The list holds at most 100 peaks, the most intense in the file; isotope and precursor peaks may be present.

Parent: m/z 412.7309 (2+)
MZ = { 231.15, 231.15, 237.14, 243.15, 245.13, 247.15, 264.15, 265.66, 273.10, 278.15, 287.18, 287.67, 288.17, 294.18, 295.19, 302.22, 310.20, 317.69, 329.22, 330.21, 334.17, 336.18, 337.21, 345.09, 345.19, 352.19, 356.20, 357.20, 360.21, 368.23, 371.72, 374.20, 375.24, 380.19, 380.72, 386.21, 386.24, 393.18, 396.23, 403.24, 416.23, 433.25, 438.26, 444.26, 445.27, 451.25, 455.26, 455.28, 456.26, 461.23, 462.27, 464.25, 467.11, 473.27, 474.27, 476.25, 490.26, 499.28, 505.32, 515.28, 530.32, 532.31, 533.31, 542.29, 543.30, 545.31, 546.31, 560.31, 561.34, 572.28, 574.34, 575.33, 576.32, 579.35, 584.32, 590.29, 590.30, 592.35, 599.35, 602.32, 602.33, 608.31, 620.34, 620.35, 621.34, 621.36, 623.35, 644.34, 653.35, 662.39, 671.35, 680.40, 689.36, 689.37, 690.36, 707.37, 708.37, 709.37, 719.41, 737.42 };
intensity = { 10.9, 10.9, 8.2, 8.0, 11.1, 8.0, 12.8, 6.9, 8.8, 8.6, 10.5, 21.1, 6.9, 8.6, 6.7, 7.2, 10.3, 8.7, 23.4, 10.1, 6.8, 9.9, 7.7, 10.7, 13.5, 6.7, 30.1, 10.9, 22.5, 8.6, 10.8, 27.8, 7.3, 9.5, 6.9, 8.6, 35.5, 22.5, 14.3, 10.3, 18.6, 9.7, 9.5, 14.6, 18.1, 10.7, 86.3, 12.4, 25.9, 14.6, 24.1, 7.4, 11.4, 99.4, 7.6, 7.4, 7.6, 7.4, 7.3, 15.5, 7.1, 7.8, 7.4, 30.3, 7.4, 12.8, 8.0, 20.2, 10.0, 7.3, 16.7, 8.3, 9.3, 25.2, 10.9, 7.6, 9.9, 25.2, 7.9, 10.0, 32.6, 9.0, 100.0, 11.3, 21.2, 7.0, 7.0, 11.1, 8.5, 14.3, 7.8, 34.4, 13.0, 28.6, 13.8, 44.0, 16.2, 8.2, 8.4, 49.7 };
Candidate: SGTKVFSV (99%)
Modifications: none
Calculated monoisotopic mass: 823.4440 Da
Backbone bonds with an ion: 7 of 7
Observed mass: 823.447 Da
Residues the ladder does not order: none
Interpreted peaks:
b5^2: 237.14
internal TKV: 329.22
y3-H2O: 334.17
y3: 352.19
b4-H2O: 356.20
b4-H2O isotope: 357.20
y7-H2O^2: 360.21
b4: 374.20
internal KVF: 375.24
internal GTKV: 386.24
y4-H2O: 433.25
a5: 445.27
y4: 451.25
b5-H2O: 455.26
internal KVFS: 462.27
b5: 473.27
b5 isotope: 474.27
y5-H2O: 561.34
y5: 579.35
a6: 592.35
b6-H2O: 602.33
b6: 620.34
b6 isotope: 621.34
y6-H2O: 662.39
y6: 680.40
b7-H2O: 689.36
b7: 707.37
b7 isotope: 708.37
b7 2nd isotope: 709.37
y7-H2O: 719.41
y7: 737.42

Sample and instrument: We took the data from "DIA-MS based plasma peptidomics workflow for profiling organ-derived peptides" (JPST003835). Material from Mus musculus was analysed. Protease treatment was omitted before the peptides were measured. Instrument: timsTOF HT.